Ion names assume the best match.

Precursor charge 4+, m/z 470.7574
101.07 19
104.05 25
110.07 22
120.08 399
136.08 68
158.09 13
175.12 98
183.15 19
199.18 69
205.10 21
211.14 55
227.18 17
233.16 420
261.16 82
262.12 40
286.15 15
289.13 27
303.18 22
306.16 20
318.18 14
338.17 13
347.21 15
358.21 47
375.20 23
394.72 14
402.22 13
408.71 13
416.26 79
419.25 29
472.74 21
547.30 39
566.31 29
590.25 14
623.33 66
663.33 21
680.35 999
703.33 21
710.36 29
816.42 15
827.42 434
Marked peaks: 175.12 [y1], 303.18 [y2], 416.26 [y3], 547.30 [y4], 710.36 [y5], 827.42 [y13++], 227.18 [b2], 816.42 [b7], 408.71 [b7++], 158.09 [y1-NH3], 286.15 [y2-NH3], 199.18 [a2], 590.25 [int. PHMHS], 101.07 [imm(Q)], 104.05 [imm(M)], 110.07 [imm(H)], 136.08 [imm(Y)]
Peptide matches:
  LIPHMHSIIQYMLQR | high, 99%
Mods: none
Calculated monoisotopic mass: 1878.9961 Da
Precursor error: +2.4 ppm
Explained intensity: 29%
Bond coverage: 7 of 14
Order taken from the database: P3-S7, I8-Q10

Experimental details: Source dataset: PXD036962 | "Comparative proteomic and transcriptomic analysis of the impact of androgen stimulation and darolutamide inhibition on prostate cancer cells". Source organism: Homo sapiens. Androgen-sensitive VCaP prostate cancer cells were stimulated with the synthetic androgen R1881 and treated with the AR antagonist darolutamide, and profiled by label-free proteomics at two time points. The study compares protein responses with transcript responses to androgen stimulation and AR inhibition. Recorded for this sample: strain: VCaP; material: prostate cancer cell line. The digest was prepared with trypsin. Measured on Q Exactive Plus (HCD).